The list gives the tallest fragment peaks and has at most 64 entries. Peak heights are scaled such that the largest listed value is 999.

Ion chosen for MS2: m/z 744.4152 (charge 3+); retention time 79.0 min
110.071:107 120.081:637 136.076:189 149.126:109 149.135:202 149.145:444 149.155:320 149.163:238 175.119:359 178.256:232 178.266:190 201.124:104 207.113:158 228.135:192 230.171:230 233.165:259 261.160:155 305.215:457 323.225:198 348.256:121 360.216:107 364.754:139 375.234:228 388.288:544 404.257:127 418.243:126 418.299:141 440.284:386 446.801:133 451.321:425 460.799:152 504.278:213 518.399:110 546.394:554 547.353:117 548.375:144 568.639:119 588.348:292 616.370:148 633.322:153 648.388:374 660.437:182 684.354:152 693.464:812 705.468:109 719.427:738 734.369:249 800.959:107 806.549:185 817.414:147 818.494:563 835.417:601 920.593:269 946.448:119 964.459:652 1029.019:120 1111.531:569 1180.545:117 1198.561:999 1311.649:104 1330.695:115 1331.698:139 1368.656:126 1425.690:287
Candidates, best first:
  K[+304.2071]LFIGGLSFETTEESLR, fairly confident, 95%
  [+304.2071]-KLFIGGLSFETTEESLR, doubtful, 5%
Too few site-determining ions to place the modification firmly.
Mods: a TMTpro tag on K1; Elemental formula: C95[13C]7H164N22[15N]2O31; Explained intensity: 52%; Bonds covered: 14 of 16; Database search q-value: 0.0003; Taxon: Mus musculus; Order not shown by the fragments: K1-L2, S15-L16
Matched peaks under the best match: 175.119 y1, 375.234 y3, 504.278 y4, 633.322 y5, 734.369 y6, 835.417 y7, 964.459 y8, 1111.531 y9, 1198.561 y10, 1311.649 y11, 1368.656 y12, 1425.690 y13, 546.394 b2, 693.464 b3, 806.549 b4, 920.593 b6, 460.799 b6 2+, 817.414 y7-H2O, 946.448 y8-H2O, 1180.545 y10-H2O, 518.399 a2, 201.124 int LS, 228.135 int IGG, 233.165 int LF-CO, 261.160 int LF, 120.081 immonium F, 305.215 tag ion

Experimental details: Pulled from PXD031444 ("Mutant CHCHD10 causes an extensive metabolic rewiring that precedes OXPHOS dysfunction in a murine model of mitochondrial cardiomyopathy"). This sample is of Mus musculus origin. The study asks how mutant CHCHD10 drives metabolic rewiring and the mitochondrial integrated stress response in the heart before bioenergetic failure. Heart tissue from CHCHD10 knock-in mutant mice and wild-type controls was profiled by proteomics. The protease here was trypsin. The instrument was Orbitrap Fusion Lumos, and the fragmentation method was HCD.